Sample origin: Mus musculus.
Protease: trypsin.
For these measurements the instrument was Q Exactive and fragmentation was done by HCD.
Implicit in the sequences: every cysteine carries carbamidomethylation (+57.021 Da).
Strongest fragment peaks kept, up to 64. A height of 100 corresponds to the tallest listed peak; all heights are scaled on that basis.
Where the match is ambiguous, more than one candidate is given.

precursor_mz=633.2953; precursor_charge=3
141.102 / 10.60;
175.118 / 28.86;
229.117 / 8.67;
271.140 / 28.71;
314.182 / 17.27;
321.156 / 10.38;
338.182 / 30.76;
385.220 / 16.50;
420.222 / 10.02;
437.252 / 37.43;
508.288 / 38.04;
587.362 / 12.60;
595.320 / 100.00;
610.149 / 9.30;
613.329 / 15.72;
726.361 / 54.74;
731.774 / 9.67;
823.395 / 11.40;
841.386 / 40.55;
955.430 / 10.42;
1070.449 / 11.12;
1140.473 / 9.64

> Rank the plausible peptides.
AK[+114.0429]ALDQSDNDMSAVYR
P(correct): 99%

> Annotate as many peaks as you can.
595.320 y5
726.361 y6
841.386 y7
508.288 y4
437.252 y3
338.182 y2
175.118 y1
314.182 b2
385.220 b3
613.329 b5
1070.449 y9
955.430 y8
321.156 y2-NH3
420.222 y3-NH3
1140.473 y10-NH3
229.117 int LD

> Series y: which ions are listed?
y1, y2, y3, y4, y5, y6, y7, y8 and y9.

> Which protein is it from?
Cytokine-like nuclear factor N-PAC (Glyr1, Q922P9), residues 527 to 542.

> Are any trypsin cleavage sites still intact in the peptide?
No missed cleavages.